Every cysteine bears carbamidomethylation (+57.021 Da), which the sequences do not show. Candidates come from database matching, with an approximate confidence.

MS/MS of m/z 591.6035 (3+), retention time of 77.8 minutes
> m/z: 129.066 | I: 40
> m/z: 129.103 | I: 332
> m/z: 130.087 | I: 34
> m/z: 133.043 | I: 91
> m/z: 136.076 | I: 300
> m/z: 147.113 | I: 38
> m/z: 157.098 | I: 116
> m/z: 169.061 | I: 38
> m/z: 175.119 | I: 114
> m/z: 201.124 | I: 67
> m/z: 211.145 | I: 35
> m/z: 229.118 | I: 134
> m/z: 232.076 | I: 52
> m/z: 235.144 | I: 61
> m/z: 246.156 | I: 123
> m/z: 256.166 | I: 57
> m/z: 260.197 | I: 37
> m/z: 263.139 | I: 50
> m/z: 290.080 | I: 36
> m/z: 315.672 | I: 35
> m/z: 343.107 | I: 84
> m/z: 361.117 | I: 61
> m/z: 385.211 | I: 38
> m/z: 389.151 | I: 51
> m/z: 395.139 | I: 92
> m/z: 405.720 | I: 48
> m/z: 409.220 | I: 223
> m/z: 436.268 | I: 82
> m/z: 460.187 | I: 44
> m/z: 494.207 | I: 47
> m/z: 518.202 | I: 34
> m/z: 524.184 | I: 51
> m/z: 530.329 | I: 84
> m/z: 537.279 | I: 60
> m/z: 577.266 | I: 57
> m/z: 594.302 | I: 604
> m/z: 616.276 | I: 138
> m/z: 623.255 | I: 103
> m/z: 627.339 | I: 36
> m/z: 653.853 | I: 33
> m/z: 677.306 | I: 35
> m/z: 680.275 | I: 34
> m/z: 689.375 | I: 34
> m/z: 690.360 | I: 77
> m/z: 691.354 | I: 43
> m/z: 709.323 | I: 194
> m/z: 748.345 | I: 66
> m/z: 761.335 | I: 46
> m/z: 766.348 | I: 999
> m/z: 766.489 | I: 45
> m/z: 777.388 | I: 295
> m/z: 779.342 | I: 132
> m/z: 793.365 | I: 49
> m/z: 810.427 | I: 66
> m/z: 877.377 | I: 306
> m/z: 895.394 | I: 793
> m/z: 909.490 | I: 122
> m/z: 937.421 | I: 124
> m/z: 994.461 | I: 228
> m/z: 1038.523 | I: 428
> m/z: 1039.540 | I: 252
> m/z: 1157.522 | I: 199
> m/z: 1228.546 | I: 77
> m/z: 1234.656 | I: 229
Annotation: 766.348 (y7) | 895.394 (y8) | 594.302 (y5) | 129.103 (a2) | 877.377 (y8-H2O) | 136.076 (immonium Y) | 994.461 (y9) | 409.220 (y3) | 1157.522 (y10) | 709.323 (y6) | 616.276 (b6) | 229.118 (internal VE) | 779.342 (b7) | 246.156 (y2) | 157.098 (b2) | 175.119 (y1) | 395.139 (internal CAY) | 133.043 (immonium C(cam)) | 343.107 (internal ECA-H2O) | 201.124 (internal VE-CO) | 748.345 (y7-H2O) | 235.144 (internal YV-CO) | 361.117 (internal ECA) | 537.279 (y4) | 256.166 (b3) | 232.076 (internal CA) | 389.151 (internal VEC) | 524.184 (internal ECAY) | 263.139 (internal YV) | 494.207 (internal CAYV) | 761.335 (b7-H2O) | 460.187 (internal VECA) | 385.211 (b4) | 290.080 (internal EC)
Plausible peptides:
1) GVVECAYVEGDGQYAR 99%
Molecular formula: C75H113N21O27S; Calculated monoisotopic mass: 1771.7835 Da; Intensity explained: 69%; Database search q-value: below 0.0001; Residues whose order the peaks leave open: G1-V2, C5-A6
Another precursor seems to contribute: KGIHPNYVEITATCSCGNVIK, 4+, precursor 591.05. Ions: 147.113 (y1) | 260.197 (y2) | 436.268 (b4) | 530.329 (y5) | 690.360 (y6) | 777.388 (y7) | 810.427 (b7) | 909.490 (b8) | 937.421 (y8)

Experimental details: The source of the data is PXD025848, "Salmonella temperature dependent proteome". Organism: Salmonella enterica subsp. enterica serovar Typhimurium str. 14028S. The sample: strain: 14028s (NCTC 12023); genotype: wild type; material: whole cell lysate; treatment: growth temperature 20 °C; medium: LB medium. Enzyme: trypsin. Mass spectrometer used: Q Exactive.